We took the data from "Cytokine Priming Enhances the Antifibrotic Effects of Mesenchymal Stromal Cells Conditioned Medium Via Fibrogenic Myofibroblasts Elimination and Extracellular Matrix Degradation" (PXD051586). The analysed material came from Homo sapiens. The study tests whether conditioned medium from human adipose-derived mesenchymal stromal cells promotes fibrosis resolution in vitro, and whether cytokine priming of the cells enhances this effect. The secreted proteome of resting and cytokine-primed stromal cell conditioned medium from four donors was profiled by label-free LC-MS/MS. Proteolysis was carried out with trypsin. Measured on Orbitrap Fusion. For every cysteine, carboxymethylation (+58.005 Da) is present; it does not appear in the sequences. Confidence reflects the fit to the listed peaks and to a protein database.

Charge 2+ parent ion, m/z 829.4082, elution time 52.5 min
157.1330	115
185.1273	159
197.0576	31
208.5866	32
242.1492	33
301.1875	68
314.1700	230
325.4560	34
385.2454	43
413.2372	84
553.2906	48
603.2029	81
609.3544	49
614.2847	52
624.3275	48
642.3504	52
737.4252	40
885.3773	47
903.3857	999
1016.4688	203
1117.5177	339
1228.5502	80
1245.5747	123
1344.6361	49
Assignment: ALEVQTLPQTCDGPK (confidence 0.99)
Modified residues: only the fixed ones; Elemental formula: C70H116N18O26S; Theoretical neutral mass: 1656.8029 Da; Error: -0.6 ppm; Explained intensity: 93%; Backbone bonds with an ion: 7 of 14; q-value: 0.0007; Protein's organism: Bos taurus; Measured neutral mass: 1656.802 Da
Labelled peaks:
157.1330	115 = a2
185.1273	159 = b2
197.0576	31 = ?
208.5866	32 = ?
242.1492	33 = ?
301.1875	68 = y3
314.1700	230 = b3
325.4560	34 = ?
385.2454	43 = a4
413.2372	84 = b4
553.2906	48 = ?
603.2029	81 = internal PQTCD
609.3544	49 = ?
614.2847	52 = y11-H2O++
624.3275	48 = b6-H2O
642.3504	52 = b6
737.4252	40 = b7-H2O
885.3773	47 = y8-H2O
903.3857	999 = y8
1016.4688	203 = y9
1117.5177	339 = y10
1228.5502	80 = y11-NH3
1245.5747	123 = y11
1344.6361	49 = y12